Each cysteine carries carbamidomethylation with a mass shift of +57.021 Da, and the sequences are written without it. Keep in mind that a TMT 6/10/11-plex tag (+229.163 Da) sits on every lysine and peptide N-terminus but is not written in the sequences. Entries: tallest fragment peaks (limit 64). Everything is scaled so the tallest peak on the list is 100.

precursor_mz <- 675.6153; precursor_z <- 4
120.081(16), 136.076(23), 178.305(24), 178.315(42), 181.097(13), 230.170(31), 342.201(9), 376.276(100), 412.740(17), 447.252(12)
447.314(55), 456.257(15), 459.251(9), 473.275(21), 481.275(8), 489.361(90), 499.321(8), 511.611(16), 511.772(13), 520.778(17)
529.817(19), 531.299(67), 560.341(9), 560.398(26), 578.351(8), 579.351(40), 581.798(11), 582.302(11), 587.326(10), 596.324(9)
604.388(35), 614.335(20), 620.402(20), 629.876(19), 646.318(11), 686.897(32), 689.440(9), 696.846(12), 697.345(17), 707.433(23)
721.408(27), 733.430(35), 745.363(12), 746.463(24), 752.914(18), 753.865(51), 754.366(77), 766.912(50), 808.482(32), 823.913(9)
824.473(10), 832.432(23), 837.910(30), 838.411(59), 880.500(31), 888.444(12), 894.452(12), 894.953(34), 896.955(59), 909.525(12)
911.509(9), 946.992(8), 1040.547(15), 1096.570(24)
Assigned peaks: {"376.276": "y1", "489.361": "y2", "620.402": "y3", "707.433": "y4", "808.482": "y5", "473.275": "b4++", "529.817": "b5++", "579.351": "b6++", "629.876": "b7++", "686.897": "b8++", "766.912": "b9++", "832.432": "b10++", "896.955": "b11++", "823.913": "b10-NH3++", "888.444": "b11-NH3++", "230.170": "cleaved tag"}
Putative peptide: NKEDIVTNCMEVTSMLK
Confidence in the match: 99%
Formula: C106[13C]12H202N25[15N]3O36S3
Calculated monoisotopic mass: 2698.4312 Da
Explained intensity: 36%
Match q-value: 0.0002
Observed mass: 2698.432 Da
Residues the ladder does not order: N1-D4

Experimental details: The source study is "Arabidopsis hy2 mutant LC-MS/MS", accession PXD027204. This one is from Arabidopsis thaliana. Sample conditions: strain: Col-4; material: seedlings; genotype: wild type; medium: half-strength Murashige and Skoog, 1% sucrose, agar; fraction: 5. Digestion: trypsin. Instrument used: Orbitrap Fusion Lumos. Fragmentation used: HCD.